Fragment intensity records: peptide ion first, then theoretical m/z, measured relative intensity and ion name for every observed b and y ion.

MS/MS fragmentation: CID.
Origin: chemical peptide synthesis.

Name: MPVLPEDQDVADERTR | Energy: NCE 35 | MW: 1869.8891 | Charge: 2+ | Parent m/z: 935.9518
# m/z;Intensity %;label
276.167;4;y2+
328.169;18;b3+
432.268;11;y3+
441.253;19;b4+
481.239;1;y8++
538.306;3;b5+
545.268;15;y9++
561.310;92;y4+
602.781;9;y10++
667.303;9;y11++
667.348;9;b6+
676.337;5;y5+
715.829;32;y12++
747.374;13;y6+
772.371;50;y13++
782.375;62;b7+
798.372;3;b14++
821.905;100;y14++
846.443;85;y7+
848.896;3;b15++
870.432;61;y15++
910.434;7;b8+
961.470;5;y8+
1025.461;64;b9+
1089.528;76;y9+
1124.529;8;b10+
1195.566;3;b11+
1204.555;14;y10+
1310.593;73;b12+
1333.598;2;y11+
1430.651;19;y12+
1439.636;5;b13+
1543.735;4;y13+
1595.737;5;b14+
1642.803;2;y14+
1696.785;6;b15+
1739.856;1;y15+

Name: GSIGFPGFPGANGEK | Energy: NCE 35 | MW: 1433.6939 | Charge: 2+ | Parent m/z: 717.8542
# m/z;Intensity %;label
258.145;1;b3+
276.155;1;y2+
315.166;1;b4+
333.177;1;y3+
410.203;1;y8++
438.714;1;y9++
447.220;1;y4+
462.235;15;b5+
487.241;9;y10++
518.257;1;y5+
559.287;2;b6+
560.775;5;y11++
575.278;1;y6+
589.285;4;y12++
616.309;2;b7+
645.828;6;y13++
672.331;22;y7+
763.377;10;b8+
819.400;2;y8+
860.430;1;b9+
876.421;4;y9+
917.452;1;b10+
973.474;100;y10+
988.489;1;b11+
1102.532;1;b12+
1120.542;3;y11+
1159.553;1;b13+
1177.564;4;y12+
1288.596;1;b14+
1290.648;1;y13+

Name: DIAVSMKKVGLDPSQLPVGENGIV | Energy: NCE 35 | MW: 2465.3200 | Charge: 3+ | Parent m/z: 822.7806
# m/z;Intensity %;label
229.118;1;b2+
231.170;1;y2+
288.192;1;y3+
300.155;2;b3+
373.199;1;b7++
399.224;2;b4+
402.235;1;y4+
437.247;1;b8++
486.256;2;b5+
486.781;2;b9++
515.292;1;b10++
531.277;1;y5+
571.834;2;b11++
588.299;3;y6+
617.296;1;b6+
629.347;11;b12++
687.367;2;y7+
721.390;3;b14++
784.420;100;y8+
785.419;26;b15++
841.961;37;b16++
861.475;1;y17++
873.486;1;b8+
890.487;1;b17++
897.504;8;y9+
925.523;1;y18++
940.021;16;b18++
968.532;4;b19++
972.555;1;b9+
991.043;1;y19++
1025.563;2;y10+
1029.576;1;b10+
1033.054;13;b20++
1034.559;5;y20++
1084.093;2;y21++
1090.075;4;b21++
1112.595;1;y11+
1118.586;95;b22++
1119.612;17;y22++
1142.660;1;b11+
1175.128;22;b23++
1176.154;5;y23++
1209.647;3;y12+
1257.687;1;b12+
1324.674;1;y13+
1354.740;1;b13+
1437.758;1;y14+
1441.772;1;b14+
1494.780;1;y15+
1593.848;1;y16+

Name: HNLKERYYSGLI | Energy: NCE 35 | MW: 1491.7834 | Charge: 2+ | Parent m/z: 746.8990
# m/z;Intensity %;label
245.186;3;y2+
252.109;9;b2+
365.193;5;b3+
389.239;2;y4+
436.237;1;y7++
471.251;4;b7++
493.288;2;b4+
552.783;10;b8++
596.299;15;b9++
621.348;3;y10++
622.331;4;b5+
624.810;16;b10++
678.370;22;y11++
681.352;100;b11++
715.366;4;y6+
778.432;2;b6+
871.467;9;y7+
941.495;5;b7+
1000.510;13;y8+
1104.558;6;b8+
1128.605;14;y9+
1191.591;1;b9+
1241.689;20;y10+
1248.612;1;b10+
1355.732;5;y11+
1361.696;1;b11+

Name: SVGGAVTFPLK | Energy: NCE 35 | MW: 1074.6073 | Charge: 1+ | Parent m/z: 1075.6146
# m/z;Intensity %;label
357.250;63;y3+
372.188;9;b5+
471.256;14;b6+
504.318;75;y4+
572.304;14;b7+
605.366;100;y5+
704.434;31;y6+
719.372;30;b8+
775.471;19;y7+
816.425;9;b9+
832.493;21;y8+
889.514;97;y9+
929.509;31;b10+
988.583;18;y10+

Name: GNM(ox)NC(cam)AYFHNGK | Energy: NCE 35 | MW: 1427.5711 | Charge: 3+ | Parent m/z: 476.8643
# m/z;Intensity %;label
147.113;1;y1+
172.072;6;b2+
204.134;1;y2+
228.122;3;y4++
301.656;6;y5++
318.177;4;y3+
319.107;6;b3+
383.188;22;y6++
418.706;19;y7++
433.150;9;b4+
455.236;44;y4+
498.721;29;y8++
555.743;48;y9++
556.208;62;b9++
593.181;5;b5+
602.305;12;y5+
613.229;4;b10++
629.261;100;y10++
641.740;6;b11++
664.218;17;b6+
686.282;20;y11++
765.368;5;y6+
827.281;2;b7+
836.405;1;y7+
974.349;1;b8+
996.436;1;y8+

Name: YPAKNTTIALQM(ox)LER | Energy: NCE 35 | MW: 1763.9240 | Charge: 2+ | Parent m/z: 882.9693
# m/z;Intensity %;label
261.123;4;b2+
304.162;4;y2+
332.160;9;b3+
388.701;1;b7++
417.246;5;y3+
445.243;2;b8++
460.255;31;b4+
495.276;2;y8++
537.303;1;b10++
564.281;14;y4+
574.298;12;b5+
596.324;2;y10++
601.332;1;b11++
653.345;2;y11++
675.346;21;b6+
692.340;30;y5+
717.393;72;y12++
731.392;2;b13++
752.911;36;y13++
776.394;21;b7+
795.913;5;b14++
801.438;52;y14++
805.424;38;y6+
876.461;40;y7+
889.478;17;b8+
960.515;24;b9+
989.545;38;y8+
1073.599;30;b10+
1090.593;37;y9+
1191.640;53;y10+
1201.658;14;b11+
1305.683;100;y11+
1348.693;3;b12+
1433.778;12;y12+
1461.777;4;b13+
1504.815;16;y13+
1590.820;12;b14+
1601.868;1;y14+

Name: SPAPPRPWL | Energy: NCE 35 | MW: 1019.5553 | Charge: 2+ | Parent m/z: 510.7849
# m/z;Intensity %;label
185.092;14;b2+
256.129;31;b3+
286.171;1;y4++
303.672;1;b6++
318.181;1;y2+
334.698;3;y5++
352.198;1;b7++
353.182;4;b4+
383.224;100;y6++
415.234;6;y3+
418.742;46;y7++
445.238;7;b8++
450.235;1;b5+
467.269;14;y8++
571.335;2;y4+
606.336;6;b6+
668.388;44;y5+
703.389;1;b7+
765.441;88;y6+
836.478;21;y7+
889.468;2;b8+
933.531;1;y8+

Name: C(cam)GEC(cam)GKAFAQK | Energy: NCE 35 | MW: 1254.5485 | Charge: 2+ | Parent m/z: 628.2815
# m/z;Intensity %;label
218.059;8;b2+
275.171;8;y2+
346.208;38;y3+
346.708;52;y6++
347.102;52;b3+
375.219;2;y7++
382.147;3;b7++
455.234;24;y8++
491.199;8;b9++
493.277;40;y4+
507.133;35;b4+
519.755;48;y9++
548.266;30;y10++
555.229;16;b10++
564.154;100;b5+
564.314;100;y5+
692.249;40;b6+
692.409;40;y6+
749.430;58;y7+
763.286;33;b7+
909.461;63;y8+
910.355;60;b8+
981.392;55;b9+
1038.504;16;y9+
1095.525;4;y10+
1109.450;59;b10+

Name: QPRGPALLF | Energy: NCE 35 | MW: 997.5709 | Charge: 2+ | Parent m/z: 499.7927
# m/z;Intensity %;label
166.086;44;y1+
220.124;1;b4++
226.119;1;b2+
279.170;32;y2+
304.169;1;b6++
360.711;10;b7++
382.220;1;b3+
387.237;2;y7++
417.253;100;b8++
435.763;3;y8++
439.241;2;b4+
536.294;1;b5+
560.344;1;y5+
607.331;2;b6+
617.366;1;y6+
720.415;20;b7+
773.467;1;y7+
833.499;23;b8+
870.520;1;y8+

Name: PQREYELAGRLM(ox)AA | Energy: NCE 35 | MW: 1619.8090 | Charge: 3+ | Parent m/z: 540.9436
# m/z;Intensity %;label
161.092;2;y2+
191.614;1;b3++
226.119;3;b2+
256.135;3;b4++
289.160;26;y5++
308.127;4;y3+
317.671;1;y6++
337.666;9;b5++
353.189;8;y7++
382.220;9;b3+
402.188;55;b6++
409.731;15;y8++
421.212;2;y4+
458.730;94;b7++
474.253;4;y9++
494.248;54;b8++
511.262;100;b4+
555.784;1;y10++
577.313;4;y5+
600.810;12;b10++
620.306;1;y11++
634.334;95;y6+
657.352;14;b11++
674.326;6;b5+
698.356;16;y12++
705.371;80;y7+
730.869;75;b12++
762.385;15;y13++
766.388;32;b13++
803.368;31;b6+
818.455;23;y8+
916.452;11;b7+
947.498;2;y9+
987.489;1;b8+
1044.511;1;b9+
1110.561;1;y10+

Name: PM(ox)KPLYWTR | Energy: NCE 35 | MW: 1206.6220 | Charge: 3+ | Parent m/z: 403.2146
# m/z;Intensity %;label
138.587;1;y2++
175.119;7;y1+
187.099;1;b3++
231.627;5;y3++
235.625;1;b4++
245.095;7;b2+
276.167;28;y2+
292.167;15;b5++
313.158;17;y4++
369.700;2;y5++
373.190;17;b3+
373.699;41;b6++
418.227;4;y6++
462.246;100;y3+
466.739;6;b7++
470.243;1;b4+
482.274;29;y7++
517.262;1;b8++
555.792;42;y8++
583.327;6;b5+
625.309;43;y4+
738.393;2;y5+
746.391;3;b6+
835.446;11;y6+
963.541;1;y7+